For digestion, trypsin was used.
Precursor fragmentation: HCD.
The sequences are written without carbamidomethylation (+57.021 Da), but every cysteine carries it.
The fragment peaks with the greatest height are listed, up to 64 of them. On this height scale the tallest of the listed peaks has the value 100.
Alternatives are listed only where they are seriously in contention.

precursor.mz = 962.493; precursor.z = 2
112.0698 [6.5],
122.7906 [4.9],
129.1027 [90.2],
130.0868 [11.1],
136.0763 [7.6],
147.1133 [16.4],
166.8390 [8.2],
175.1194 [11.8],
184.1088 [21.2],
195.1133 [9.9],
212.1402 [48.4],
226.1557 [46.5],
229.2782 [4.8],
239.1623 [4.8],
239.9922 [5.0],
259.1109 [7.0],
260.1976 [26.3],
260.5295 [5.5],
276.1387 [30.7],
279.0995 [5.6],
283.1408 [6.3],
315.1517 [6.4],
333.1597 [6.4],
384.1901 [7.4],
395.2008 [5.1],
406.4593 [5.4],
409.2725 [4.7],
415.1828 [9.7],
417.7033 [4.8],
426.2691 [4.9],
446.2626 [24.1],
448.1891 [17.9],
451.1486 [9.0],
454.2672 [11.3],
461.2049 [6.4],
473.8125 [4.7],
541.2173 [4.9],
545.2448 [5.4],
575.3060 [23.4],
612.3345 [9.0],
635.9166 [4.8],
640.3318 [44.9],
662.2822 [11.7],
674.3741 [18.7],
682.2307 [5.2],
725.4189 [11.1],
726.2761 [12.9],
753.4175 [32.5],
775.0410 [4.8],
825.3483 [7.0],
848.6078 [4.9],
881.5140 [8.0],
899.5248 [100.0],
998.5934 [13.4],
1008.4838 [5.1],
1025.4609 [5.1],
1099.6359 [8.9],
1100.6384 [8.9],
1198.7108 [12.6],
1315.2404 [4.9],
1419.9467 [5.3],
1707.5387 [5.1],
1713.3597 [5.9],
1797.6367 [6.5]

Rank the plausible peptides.
#1 M[Oxidation]KGDYDVTVPKVEGEIK, probability 0.99

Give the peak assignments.
147.1133 (y(1)), 260.1976 (y(2)), 446.2626 (y(4)), 575.3060 (y(5)), 674.3741 (y(6)), 899.5248 (y(8)), 998.5934 (y(9)), 1099.6359 (y(10)), 1198.7108 (y(11)), 276.1387 (b(2)), 333.1597 (b(3)), 448.1891 (b(4)), 726.2761 (b(6)), 825.3483 (b(7)), 1025.4609 (b(9)), 129.1027 (y(1)-H2O), 130.0868 (y(1)-NH3), 881.5140 (y(8)-H2O), 212.1402 (b(2)-CH4SO), 259.1109 (b(2)-NH3), 315.1517 (b(3)-H2O), 384.1901 (b(4)-CH4SO), 662.2822 (b(6)-CH4SO), 226.1557 (int. PK), 279.0995 (int. DY), 415.1828 (int. VEGE), 451.1486 (int. GDYD), 454.2672 (int. PKVE), 640.3318 (int. PKVEGE), 136.0763 (imm Y), 1100.6384 (y(10) 13C)